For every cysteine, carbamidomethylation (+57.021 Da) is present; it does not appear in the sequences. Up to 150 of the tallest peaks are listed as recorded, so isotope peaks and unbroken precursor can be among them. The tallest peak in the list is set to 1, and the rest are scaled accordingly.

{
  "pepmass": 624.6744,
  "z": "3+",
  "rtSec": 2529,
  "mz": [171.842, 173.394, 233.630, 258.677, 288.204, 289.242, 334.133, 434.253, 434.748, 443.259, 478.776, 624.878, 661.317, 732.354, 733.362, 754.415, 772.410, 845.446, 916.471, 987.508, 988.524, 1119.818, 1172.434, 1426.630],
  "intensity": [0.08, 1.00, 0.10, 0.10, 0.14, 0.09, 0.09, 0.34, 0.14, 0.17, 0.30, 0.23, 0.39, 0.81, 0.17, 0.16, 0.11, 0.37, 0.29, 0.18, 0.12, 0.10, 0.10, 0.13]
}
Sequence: QQLSTITLAAIAEEDLR - 90%
Mods: none
Mass error: +0.7 ppm
Source protein: HTH-type transcriptional regulator IscR (iscR, A0A0D8FUL1)
Position in protein: 123-139
Species: Ferrimicrobium acidiphilum
What each peak is:
y6 732.354
y5 661.317
y7 845.446
y8 916.471
y9 987.508
y6 iso1 733.362
b7-H2O 754.415
y2 288.204
b7 772.410

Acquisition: Taxonomy: Ferrimicrobium acidiphilum DSM 19497. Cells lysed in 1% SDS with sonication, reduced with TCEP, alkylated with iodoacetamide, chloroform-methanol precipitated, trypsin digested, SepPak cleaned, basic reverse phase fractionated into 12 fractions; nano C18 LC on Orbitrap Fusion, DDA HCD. Recorded for this sample: run type: fraction series; strain: DSM 19497; material: cells; fraction: basic reverse phase fraction 09. Protein digestion was performed with trypsin. The instrument in this experiment was Orbitrap Fusion; ions were fragmented by HCD.